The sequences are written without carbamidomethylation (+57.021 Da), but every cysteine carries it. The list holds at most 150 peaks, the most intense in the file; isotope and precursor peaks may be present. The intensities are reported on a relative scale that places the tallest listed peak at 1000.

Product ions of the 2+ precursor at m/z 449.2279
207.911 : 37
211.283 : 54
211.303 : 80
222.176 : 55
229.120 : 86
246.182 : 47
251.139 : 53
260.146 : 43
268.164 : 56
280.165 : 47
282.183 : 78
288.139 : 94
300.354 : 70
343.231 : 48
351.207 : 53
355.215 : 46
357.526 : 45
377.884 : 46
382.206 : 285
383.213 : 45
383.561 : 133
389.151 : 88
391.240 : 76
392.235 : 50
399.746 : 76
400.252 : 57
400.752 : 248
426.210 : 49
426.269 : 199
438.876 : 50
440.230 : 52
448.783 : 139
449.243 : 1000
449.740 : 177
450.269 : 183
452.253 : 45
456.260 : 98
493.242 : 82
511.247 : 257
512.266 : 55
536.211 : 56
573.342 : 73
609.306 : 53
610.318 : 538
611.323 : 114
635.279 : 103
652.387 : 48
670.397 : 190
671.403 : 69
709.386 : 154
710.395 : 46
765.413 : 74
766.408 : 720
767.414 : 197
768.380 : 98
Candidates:
#1 MGVVECAK[Label:2H(4)]: high
Theoretical neutral mass: 896.4398 Da | Matched intensity: 39% | Bond coverage: 6 of 7 | Protein: Proliferation-associated protein 2G4 (PA2G4, Q9UQ80) | Location: 291-298 | Precursor neutral mass: 896.441 Da
What each peak is:
222.176 y2
229.120 int(VE)
260.146 a3
288.139 b3
382.206 y3
389.151 int(VEC)
493.242 y4-H2O
511.247 y4
610.318 y5
611.323 y5 M+1
709.386 y6
710.395 y6 M+1
766.408 y7
767.414 y7 M+1

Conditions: Material from Homo sapiens was analysed. Recorded for this sample: strain: Jurkat (CD22BBz CAR clone) co-incubated with NALM6; material: cells; time: 15 min co-incubation; extract: phosphopeptides (TiO2 and Fe-NTA enrichment); fraction: high pH fraction 6. Protein cleavage by trypsin. Acquisition: HCD on Q Exactive HF-X.